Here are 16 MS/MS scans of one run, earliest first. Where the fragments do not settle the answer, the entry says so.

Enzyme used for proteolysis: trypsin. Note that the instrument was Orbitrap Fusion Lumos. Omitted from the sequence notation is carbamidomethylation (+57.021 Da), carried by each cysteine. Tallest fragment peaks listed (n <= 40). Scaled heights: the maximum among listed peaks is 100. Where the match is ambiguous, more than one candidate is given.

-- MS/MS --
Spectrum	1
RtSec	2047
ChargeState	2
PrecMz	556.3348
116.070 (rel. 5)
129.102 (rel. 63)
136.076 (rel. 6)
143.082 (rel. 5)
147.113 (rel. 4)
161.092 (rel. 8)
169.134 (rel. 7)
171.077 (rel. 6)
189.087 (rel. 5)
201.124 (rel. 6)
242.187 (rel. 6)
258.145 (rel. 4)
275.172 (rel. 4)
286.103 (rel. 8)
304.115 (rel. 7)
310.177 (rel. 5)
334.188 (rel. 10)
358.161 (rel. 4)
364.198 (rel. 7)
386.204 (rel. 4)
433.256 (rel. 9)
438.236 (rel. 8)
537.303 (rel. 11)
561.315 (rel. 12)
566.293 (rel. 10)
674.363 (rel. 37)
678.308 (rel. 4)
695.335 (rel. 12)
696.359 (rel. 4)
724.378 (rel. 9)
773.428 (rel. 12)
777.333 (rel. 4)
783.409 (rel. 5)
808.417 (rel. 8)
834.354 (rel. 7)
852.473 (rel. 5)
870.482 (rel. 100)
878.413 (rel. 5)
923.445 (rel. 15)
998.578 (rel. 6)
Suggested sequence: LKPVHVQYK 0.99
Peak assignments: y1-18 = 129.102 | imm Y = 136.076 | y1 = 147.113 | b2 = 242.187 | y2 = 310.177 | int. PVH = 334.188 | int. PVHV = 433.256 | y3 = 438.236 | y4 = 537.303 | int. PVHVQ = 561.315 | y5 = 674.363 | int. PVHVQY = 724.378 | y6 = 773.428 | y7 = 870.482 | y8 = 998.578
Likely also present: STDIEYQQK (2+), giving b2 = 189.087 | y2 = 275.172 | b3 = 304.115 | y4 = 566.293 | y5 = 695.335 | y6 = 808.417 | y7 = 923.445

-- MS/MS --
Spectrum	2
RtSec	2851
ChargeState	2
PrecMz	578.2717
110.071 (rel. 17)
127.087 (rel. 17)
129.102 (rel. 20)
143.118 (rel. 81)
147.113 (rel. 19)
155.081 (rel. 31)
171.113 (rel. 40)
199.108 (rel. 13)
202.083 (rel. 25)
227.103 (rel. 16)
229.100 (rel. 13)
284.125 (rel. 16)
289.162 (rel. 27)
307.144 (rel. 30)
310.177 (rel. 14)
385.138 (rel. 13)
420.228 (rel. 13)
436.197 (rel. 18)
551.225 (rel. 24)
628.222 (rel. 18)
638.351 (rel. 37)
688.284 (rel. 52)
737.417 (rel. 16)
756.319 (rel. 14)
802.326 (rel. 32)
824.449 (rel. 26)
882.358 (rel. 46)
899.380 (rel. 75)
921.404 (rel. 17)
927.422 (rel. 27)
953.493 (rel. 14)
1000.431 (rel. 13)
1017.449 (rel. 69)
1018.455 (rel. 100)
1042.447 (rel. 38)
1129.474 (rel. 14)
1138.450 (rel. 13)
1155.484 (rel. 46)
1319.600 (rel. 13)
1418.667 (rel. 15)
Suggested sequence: IDSEQYICK 0.90
Peak assignments: y1-18 = 129.102 | y1 = 147.113 | y2 = 307.144 | y3 = 420.228 | y7 = 927.422 | y8 = 1042.447
Likely also present: SNESVGSLAYK (2+), giving b2 = 202.083 | y2 = 310.177 | y6 = 638.351 | y7 = 737.417 | y8 = 824.449 | y9 = 953.493

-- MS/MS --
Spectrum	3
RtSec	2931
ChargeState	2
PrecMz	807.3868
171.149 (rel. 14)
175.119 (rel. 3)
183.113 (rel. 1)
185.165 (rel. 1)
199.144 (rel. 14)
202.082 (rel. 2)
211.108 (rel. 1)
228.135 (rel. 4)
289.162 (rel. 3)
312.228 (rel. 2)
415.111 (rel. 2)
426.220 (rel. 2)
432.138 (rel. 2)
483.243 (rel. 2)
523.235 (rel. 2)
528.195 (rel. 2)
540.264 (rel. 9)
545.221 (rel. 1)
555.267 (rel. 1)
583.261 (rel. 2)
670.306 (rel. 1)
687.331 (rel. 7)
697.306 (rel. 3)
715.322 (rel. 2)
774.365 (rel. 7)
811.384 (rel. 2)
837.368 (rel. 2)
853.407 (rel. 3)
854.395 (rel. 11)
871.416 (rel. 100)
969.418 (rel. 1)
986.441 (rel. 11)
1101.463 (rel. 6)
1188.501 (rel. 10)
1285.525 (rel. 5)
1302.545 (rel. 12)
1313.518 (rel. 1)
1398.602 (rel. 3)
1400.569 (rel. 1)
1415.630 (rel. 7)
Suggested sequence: VVLNSDDPSFGGHNR 0.99
Peak assignments: a2 = 171.149 | y1 = 175.119 | b2 = 199.144 | int. NS = 202.082 | int. LN = 228.135 | y2 = 289.162 | b3 = 312.228 | y3 = 426.220 | int. NSDD = 432.138 | y4 = 483.243 | y5-17 = 523.235 | y5 = 540.264 | int. PSFGGH = 583.261 | y6-17 = 670.306 | y6 = 687.331 | y7 = 774.365 | y8-18 = 853.407 | y8-17 = 854.395 | y8 = 871.416 | y9-17 = 969.418 | y9 = 986.441 | y10 = 1101.463 | y11 = 1188.501 | y12-17 = 1285.525 | y12 = 1302.545 | y13-17 = 1398.602 | y13 = 1415.630

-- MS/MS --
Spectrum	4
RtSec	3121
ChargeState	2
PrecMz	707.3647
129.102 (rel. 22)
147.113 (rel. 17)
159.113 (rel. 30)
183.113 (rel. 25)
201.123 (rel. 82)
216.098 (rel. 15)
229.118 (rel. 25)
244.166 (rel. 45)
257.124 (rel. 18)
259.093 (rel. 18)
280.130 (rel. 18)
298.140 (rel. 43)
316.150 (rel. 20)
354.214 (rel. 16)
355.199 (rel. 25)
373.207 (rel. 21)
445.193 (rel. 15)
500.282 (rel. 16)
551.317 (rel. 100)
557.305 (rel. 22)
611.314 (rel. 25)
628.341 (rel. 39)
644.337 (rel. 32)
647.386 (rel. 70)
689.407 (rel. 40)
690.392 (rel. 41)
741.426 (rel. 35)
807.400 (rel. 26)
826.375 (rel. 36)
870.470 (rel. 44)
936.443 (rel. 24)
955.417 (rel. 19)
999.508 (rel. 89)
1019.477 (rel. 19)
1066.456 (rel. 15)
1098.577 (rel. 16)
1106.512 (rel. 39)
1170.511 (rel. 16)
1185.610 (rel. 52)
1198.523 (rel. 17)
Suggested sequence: EVSVEEIQQQPK 0.99
Peak assignments: y1-18 = 129.102 | y1 = 147.113 | a2 = 201.123 | b2 = 229.118 | y2 = 244.166 | int. QQ = 257.124 | int. EE = 259.093 | b3-18 = 298.140 | b3 = 316.150 | y3-18 = 354.214 | y3-17 = 355.199 | int. SVEE = 445.193 | y4 = 500.282 | y5-17 = 611.314 | y5 = 628.341 | y6 = 741.426 | y7 = 870.470 | y8 = 999.508 | y9 = 1098.577 | y10 = 1185.610

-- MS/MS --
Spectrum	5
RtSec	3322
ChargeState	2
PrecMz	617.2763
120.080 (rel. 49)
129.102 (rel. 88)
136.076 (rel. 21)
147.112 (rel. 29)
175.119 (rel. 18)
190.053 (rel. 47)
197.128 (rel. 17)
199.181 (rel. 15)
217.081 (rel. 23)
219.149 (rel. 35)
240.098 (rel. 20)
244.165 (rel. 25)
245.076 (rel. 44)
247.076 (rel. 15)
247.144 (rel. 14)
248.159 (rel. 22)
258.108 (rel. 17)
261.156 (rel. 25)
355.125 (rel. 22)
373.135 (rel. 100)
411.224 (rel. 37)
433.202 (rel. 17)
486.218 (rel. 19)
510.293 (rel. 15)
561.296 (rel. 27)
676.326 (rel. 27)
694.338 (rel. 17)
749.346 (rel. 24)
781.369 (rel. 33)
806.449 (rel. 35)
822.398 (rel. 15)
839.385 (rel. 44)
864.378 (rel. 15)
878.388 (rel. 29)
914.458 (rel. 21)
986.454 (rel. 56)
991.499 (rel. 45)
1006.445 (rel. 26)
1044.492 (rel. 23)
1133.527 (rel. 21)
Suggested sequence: (ac)-M(ox)ENQYVYTK 0.99
Peak assignments: y1-18 = 129.102 | imm Y = 136.076 | y1 = 147.112 | b1 = 190.053 | y2 = 248.159 | y3 = 411.224 | y4 = 510.293 | y8 = 1044.492

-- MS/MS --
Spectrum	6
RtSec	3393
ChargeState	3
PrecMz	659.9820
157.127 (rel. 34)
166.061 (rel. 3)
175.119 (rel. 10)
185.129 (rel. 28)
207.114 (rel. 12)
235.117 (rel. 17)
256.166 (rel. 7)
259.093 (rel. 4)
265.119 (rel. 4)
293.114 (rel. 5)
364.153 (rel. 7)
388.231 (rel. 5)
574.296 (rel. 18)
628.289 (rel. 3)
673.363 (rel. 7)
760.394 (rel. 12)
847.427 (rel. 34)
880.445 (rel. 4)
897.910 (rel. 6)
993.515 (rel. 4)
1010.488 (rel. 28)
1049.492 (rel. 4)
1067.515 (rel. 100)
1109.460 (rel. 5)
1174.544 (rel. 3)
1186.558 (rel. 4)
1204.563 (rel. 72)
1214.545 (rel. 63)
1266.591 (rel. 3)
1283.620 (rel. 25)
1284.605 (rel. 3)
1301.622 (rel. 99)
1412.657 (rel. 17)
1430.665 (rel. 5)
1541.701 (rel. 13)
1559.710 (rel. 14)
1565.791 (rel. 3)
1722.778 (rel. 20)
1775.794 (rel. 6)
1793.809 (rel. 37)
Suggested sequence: ALAYEEPHGYSSVGENVR 0.99
Peak assignments: y1 = 175.119 | b2 = 185.129 | b3 = 256.166 | int. EE = 259.093 | int. YE-28 = 265.119 | int. YE = 293.114 | int. AYE = 364.153 | y3 = 388.231 | y5 = 574.296 | y6 = 673.363 | y7 = 760.394 | y8 = 847.427 | y9 = 1010.488 | y10-18 = 1049.492 | y10 = 1067.515 | y11-18 = 1186.558 | y11 = 1204.563 | y12-18 = 1283.620 | y12-17 = 1284.605 | y12 = 1301.622 | y13-18 = 1412.657 | y13 = 1430.665 | y14-18 = 1541.701 | y14 = 1559.710 | y15 = 1722.778 | y16-18 = 1775.794 | y16 = 1793.809

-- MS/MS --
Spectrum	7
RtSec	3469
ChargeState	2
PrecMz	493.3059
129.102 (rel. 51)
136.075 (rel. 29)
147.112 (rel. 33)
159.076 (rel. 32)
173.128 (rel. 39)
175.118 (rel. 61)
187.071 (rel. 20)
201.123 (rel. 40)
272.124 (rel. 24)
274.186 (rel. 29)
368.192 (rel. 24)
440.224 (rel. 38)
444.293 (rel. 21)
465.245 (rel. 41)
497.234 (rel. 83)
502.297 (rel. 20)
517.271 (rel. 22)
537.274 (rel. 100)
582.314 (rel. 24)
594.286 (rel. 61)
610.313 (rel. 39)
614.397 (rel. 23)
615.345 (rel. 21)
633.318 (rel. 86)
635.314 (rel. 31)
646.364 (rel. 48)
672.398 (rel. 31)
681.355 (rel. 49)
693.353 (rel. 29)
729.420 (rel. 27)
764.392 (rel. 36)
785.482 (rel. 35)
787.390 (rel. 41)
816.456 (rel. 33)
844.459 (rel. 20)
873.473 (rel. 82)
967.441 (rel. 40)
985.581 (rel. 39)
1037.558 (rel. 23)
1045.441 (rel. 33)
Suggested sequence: TVIAVAGNLK 0.90
Peak assignments: y1-18 = 129.102 | y1 = 147.112 | a2 = 173.128 | b2 = 201.123 | y5 = 502.297 | y7 = 672.398 | y8 = 785.482
Likely also present: DAPRPPPITEEVR (3+), giving y1 = 175.118 | b2 = 187.071 | y2 = 274.186 | b4 = 440.224 | b5 = 537.274 | y5 = 633.318 | b8 = 844.459 | y9 = 1037.558

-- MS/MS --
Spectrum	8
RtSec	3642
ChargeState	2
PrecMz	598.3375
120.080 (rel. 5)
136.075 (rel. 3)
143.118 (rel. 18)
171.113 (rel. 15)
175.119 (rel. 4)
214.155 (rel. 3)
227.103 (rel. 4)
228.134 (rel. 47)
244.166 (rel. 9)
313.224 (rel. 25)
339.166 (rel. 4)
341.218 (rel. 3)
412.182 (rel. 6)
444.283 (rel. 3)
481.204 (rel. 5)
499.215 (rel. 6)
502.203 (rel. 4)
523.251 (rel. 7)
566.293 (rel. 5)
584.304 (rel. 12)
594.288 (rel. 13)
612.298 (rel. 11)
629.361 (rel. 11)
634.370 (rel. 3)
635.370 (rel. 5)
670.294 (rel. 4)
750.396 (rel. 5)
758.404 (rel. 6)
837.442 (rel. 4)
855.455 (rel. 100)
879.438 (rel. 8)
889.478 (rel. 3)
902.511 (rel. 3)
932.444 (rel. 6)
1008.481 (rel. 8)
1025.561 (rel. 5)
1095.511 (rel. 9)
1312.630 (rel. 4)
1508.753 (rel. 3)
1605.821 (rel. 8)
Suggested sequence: VAGIPEGGASLPK 0.99
Peak assignments: a2 = 143.118 | b2 = 171.113 | int. PE = 227.103 | b3 = 228.134 | y2 = 244.166 | a4 = 313.224 | b4 = 341.218 | int. PEGGA = 412.182 | y4 = 444.283 | int. PEGGAS = 499.215 | y7 = 629.361 | y8 = 758.404 | y9-18 = 837.442 | y9 = 855.455 | y11 = 1025.561
Likely also present: HSNYPALPPVHDKPEETGPFR (4+), giving y1 = 175.119 | b4 = 502.203 | b6 = 670.294 | y8 = 932.444 | y11 = 1312.630 | y13 = 1508.753

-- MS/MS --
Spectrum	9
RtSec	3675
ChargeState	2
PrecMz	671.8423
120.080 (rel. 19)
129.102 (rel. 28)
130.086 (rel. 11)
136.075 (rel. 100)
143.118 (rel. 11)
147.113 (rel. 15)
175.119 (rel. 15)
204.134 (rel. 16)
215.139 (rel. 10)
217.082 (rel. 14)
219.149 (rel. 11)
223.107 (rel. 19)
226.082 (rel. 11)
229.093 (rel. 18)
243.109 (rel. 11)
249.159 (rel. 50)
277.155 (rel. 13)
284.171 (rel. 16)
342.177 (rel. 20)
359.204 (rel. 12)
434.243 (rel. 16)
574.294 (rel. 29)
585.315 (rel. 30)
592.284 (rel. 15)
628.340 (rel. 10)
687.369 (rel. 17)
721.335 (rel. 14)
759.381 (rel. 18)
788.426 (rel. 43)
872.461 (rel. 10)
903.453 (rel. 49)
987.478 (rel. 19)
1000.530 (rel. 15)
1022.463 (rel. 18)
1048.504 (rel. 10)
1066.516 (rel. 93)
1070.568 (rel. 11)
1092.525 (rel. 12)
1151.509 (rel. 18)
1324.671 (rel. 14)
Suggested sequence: QNIDLMSISGHK 0.90
Peak assignments: y1-18 = 129.102 | y1-17 = 130.086 | y1 = 147.113 | b2-17 = 226.082 | b2 = 243.109 | y2 = 284.171 | y6 = 628.340 | y7 = 759.381 | y8 = 872.461

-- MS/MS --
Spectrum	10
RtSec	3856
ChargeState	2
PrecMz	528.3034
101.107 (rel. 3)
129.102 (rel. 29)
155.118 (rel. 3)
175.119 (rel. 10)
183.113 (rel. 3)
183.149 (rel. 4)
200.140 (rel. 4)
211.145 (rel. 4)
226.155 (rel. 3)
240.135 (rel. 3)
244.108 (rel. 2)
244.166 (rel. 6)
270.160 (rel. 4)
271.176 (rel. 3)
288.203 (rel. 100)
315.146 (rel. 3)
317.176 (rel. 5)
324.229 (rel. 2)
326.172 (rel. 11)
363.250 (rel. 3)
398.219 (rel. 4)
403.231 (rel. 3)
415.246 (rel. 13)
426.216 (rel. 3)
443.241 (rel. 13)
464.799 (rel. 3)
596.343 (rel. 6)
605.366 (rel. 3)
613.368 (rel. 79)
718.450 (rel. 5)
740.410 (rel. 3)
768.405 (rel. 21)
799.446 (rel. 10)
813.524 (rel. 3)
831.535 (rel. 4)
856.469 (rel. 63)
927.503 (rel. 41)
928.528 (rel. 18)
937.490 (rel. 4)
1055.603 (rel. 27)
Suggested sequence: KAGWPIDIR 0.99
Peak assignments: a1 = 101.107 | y1 = 175.119 | b2-17 = 183.113 | int. PI-28 = 183.149 | b2 = 200.140 | int. PI = 211.145 | b3-17 = 240.135 | int. GW = 244.108 | y2-17 = 271.176 | y2 = 288.203 | int. AGW = 315.146 | int. PID = 326.172 | y3 = 403.231 | a4 = 415.246 | b4-17 = 426.216 | b4 = 443.241 | y5-17 = 596.343 | y5 = 613.368 | a7 = 740.410 | b7 = 768.405 | y6 = 799.446 | y7 = 856.469 | y8 = 927.503 | precursor = 1055.603
Likely also present: KPLILFTPK (2+), giving b2 = 226.155 | y2 = 244.166 | y5 = 605.366 | y6 = 718.450 | b7 = 813.524 | y7 = 831.535

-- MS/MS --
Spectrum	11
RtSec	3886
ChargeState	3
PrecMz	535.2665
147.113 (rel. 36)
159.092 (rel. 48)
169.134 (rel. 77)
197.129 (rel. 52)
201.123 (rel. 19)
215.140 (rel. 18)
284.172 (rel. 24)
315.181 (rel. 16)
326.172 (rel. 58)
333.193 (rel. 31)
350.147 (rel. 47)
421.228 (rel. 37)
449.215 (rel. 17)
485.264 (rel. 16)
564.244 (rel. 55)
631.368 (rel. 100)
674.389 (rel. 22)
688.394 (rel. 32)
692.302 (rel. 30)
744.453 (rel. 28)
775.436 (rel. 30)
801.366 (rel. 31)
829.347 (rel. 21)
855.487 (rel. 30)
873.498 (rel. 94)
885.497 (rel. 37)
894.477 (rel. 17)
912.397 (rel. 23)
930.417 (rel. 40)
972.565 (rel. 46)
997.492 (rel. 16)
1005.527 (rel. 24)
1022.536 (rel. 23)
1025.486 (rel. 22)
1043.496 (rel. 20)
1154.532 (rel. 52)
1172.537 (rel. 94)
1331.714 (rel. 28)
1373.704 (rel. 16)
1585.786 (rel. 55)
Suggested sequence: (pyro)-QTHVDQHTLEVWK 0.99
Peak assignments: y1 = 147.113 | imm W = 159.092 | int. TL-18 = 197.129 | int. TL = 215.140 | y2-18 = 315.181 | y2 = 333.193 | b3 = 350.147 | b4 = 449.215 | b5 = 564.244 | y5 = 674.389 | b6 = 692.302 | y6 = 775.436 | y7-18 = 894.477 | b8-18 = 912.397 | b8 = 930.417 | y8-18 = 1022.536 | b9-18 = 1025.486 | b9 = 1043.496 | b10-18 = 1154.532 | b10 = 1172.537 | y11-18 = 1373.704

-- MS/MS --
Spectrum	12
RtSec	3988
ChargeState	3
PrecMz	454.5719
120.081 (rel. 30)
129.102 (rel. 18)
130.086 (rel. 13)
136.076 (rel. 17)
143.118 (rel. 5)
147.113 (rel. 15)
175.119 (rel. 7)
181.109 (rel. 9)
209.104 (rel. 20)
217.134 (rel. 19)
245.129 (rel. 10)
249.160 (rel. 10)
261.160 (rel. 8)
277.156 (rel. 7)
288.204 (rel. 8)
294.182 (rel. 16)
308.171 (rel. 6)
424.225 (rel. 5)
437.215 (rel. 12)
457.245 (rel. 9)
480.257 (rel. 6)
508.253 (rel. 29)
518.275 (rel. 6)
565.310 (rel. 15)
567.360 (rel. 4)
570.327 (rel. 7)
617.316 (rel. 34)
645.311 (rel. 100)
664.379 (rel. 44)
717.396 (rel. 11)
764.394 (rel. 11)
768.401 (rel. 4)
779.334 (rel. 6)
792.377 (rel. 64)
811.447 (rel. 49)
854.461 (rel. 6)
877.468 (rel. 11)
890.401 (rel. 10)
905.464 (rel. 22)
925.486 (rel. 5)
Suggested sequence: HAVEAHFLYFK 0.99
Peak assignments: imm F = 120.081 | y1-18 = 129.102 | y1-17 = 130.086 | imm Y = 136.076 | y1 = 147.113 | a2 = 181.109 | b2 = 209.104 | int. FL = 261.160 | y2-17 = 277.156 | y2 = 294.182 | b3 = 308.171 | int. FLY = 424.225 | b4 = 437.215 | y3 = 457.245 | a5 = 480.257 | b5 = 508.253 | y4 = 570.327 | a6 = 617.316 | b6 = 645.311 | y5 = 717.396 | b7 = 792.377 | y6 = 854.461 | a8 = 877.468 | b8 = 905.464 | y7 = 925.486

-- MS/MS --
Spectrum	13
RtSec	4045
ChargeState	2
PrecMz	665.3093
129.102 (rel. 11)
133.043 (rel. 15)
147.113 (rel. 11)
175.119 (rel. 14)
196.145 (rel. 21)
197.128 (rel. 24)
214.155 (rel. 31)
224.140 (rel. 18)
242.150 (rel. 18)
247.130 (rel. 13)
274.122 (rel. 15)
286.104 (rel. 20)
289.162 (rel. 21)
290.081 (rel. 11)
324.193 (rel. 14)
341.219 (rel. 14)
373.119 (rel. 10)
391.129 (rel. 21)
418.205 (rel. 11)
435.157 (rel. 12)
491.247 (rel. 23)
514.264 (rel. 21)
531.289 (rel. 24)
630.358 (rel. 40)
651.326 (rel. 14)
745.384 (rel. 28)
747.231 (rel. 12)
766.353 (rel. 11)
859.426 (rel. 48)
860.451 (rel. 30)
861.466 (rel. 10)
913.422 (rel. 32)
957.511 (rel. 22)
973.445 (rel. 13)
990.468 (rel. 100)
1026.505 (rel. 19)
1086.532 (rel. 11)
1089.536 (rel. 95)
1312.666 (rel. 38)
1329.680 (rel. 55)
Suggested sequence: SSELFDHYGFK 0.90
Peak assignments: y1-18 = 129.102 | y1 = 147.113 | b3-18 = 286.104 | y4 = 514.264 | y5 = 651.326 | y6 = 766.353 | y7 = 913.422 | y8 = 1026.505
Likely also present: QLVMNDVIENR (2+), giving y1 = 175.119 | b2 = 242.150 | y2 = 289.162 | b3 = 341.219 | y3 = 418.205 | y4 = 531.289 | y5 = 630.358 | y6 = 745.384 | y7 = 859.426 | y8 = 990.468 | y9 = 1089.536

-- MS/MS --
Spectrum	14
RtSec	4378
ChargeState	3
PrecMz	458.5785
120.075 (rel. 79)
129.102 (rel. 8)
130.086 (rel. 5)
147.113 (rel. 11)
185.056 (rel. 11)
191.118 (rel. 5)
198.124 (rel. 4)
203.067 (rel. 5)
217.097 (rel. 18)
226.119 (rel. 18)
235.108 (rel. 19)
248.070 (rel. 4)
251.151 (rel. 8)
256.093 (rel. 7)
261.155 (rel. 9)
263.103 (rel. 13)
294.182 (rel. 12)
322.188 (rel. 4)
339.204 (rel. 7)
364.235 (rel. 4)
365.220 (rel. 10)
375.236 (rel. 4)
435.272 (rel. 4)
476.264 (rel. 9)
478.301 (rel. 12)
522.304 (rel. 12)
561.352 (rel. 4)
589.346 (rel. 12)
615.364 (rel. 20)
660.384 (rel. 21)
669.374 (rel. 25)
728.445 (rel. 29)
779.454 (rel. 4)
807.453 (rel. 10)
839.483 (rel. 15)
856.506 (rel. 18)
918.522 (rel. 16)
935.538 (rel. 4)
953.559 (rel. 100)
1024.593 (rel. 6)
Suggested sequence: FDSAPQLHLAFK 0.99
Peak assignments: y1-18 = 129.102 | y1-17 = 130.086 | y1 = 147.113 | int. DS-18 = 185.056 | int. PQ-28 = 198.124 | int. DS = 203.067 | int. PQ = 226.119 | a2 = 235.108 | int. LH = 251.151 | b2 = 263.103 | y2 = 294.182 | int. HLA = 322.188 | int. PQL = 339.204 | int. LHL = 364.235 | y3 = 365.220 | int. LHLA = 435.272 | int. PQLH = 476.264 | y4 = 478.301 | int. PQLHL = 589.346 | y5 = 615.364 | int. PQLHLA = 660.384 | y6 = 728.445 | y7-17 = 839.483 | y7 = 856.506 | y8 = 953.559 | y9 = 1024.593

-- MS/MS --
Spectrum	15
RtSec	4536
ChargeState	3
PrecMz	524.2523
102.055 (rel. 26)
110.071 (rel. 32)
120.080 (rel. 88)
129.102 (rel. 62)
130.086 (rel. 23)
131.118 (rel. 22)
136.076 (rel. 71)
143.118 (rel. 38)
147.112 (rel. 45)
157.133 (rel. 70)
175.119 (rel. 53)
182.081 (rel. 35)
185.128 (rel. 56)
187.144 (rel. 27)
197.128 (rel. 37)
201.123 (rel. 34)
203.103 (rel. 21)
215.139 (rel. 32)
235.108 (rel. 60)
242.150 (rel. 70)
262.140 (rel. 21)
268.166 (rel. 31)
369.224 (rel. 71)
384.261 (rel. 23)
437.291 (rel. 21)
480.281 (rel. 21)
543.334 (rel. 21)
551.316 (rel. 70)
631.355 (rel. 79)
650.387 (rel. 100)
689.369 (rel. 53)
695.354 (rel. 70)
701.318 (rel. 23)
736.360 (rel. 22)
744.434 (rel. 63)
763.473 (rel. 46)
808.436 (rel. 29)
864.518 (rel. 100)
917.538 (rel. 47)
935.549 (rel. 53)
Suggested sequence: AHVELADLEEAMDK 0.60; else something unlisted 0.40
Peak assignments: imm E = 102.055 | imm H = 110.071 | y1-18 = 129.102 | y1-17 = 130.086 | y1 = 147.112 | y2 = 262.140 | b7 = 736.360
Likely also present: IATLVAGYLK (2+), giving b2 = 185.128 | y4 = 480.281 | y5 = 551.316 | y6 = 650.387 | y7 = 763.473 | y8 = 864.518

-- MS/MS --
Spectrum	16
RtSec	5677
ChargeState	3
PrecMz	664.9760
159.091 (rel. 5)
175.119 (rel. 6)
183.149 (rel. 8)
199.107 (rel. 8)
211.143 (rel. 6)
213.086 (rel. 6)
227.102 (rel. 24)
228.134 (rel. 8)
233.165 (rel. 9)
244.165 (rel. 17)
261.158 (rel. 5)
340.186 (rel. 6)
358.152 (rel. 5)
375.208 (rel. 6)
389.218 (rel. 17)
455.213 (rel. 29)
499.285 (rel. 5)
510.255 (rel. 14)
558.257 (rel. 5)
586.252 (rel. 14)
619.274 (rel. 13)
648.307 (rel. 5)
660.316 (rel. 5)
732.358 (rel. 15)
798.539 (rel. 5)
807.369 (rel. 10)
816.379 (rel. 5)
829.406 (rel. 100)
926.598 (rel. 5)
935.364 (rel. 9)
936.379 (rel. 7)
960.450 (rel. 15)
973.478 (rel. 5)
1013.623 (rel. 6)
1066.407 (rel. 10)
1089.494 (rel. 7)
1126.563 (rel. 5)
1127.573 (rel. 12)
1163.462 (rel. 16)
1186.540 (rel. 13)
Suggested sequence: FLQMSAEPEMPLEDMPK 0.99
Peak assignments: int. PL-28 = 183.149 | int. EP-28 = 199.107 | int. PL = 211.143 | int. EP = 227.102 | a2 = 233.165 | y2 = 244.165 | b2 = 261.158 | int. PLE = 340.186 | y3 = 375.208 | b3 = 389.218 | int. PLED = 455.213 | int. PLEDM = 586.252 | y5 = 619.274 | b6-18 = 660.316 | y6 = 732.358 | b7 = 807.369 | y7 = 829.406 | y8 = 960.450 | y9 = 1089.494 | y10 = 1186.540